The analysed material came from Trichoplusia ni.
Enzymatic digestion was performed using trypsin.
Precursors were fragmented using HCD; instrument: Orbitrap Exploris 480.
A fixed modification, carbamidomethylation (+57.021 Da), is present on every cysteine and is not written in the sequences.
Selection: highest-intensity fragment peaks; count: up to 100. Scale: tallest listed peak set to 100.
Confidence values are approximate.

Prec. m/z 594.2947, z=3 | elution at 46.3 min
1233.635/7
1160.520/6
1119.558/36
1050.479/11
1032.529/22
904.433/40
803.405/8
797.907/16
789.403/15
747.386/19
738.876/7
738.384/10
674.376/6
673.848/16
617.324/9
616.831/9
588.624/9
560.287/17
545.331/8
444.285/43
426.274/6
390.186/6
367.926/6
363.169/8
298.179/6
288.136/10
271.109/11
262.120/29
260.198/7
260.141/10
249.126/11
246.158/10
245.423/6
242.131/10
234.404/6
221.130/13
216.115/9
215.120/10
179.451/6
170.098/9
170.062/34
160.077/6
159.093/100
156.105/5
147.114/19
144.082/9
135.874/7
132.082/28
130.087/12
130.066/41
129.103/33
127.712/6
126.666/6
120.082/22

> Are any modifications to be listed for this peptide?
Modifications to report: none.

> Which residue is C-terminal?
K (lysine).

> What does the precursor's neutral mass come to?
1779.862 Da, i.e. (m/z − 1.00728) × 3.

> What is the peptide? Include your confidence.
1. WTFNLSKDDETPSLK (confidence 99%)

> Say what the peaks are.
F immonium 120.08 | y1-H2O 129.10 | y1-NH3 130.09 | y1 147.11 | W immonium 159.09 | int. TF-CO 221.13 | int. TF 249.13 | a2 260.14 | y2 260.20 | int. FN 262.12 | b2 288.14 | int. PSL 298.18 | int. TFN 363.17 | y4-H2O 426.27 | y4 444.29 | y5 545.33 | y10²⁺ 560.29 | prec-NH3³⁺ 588.62 | y11²⁺ 616.83 | y12²⁺ 673.85 | y6 674.38 | y13-H2O²⁺ 738.38 | y13-NH3²⁺ 738.88 | y13²⁺ 747.39 | y7 789.40 | y14²⁺ 797.91 | y8 904.43 | y9 1032.53 | y10 1119.56

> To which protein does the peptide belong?
non-specific protein-tyrosine kinase (LOC113495033, A0A7E5VM51), residues 301 to 315.

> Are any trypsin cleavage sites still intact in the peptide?
1 skipped, after K7.

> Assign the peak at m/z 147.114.
The ion y1 gives the peak at m/z 147.114; it corresponds to the last residue (K), charge 1+.

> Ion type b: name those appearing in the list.
b2.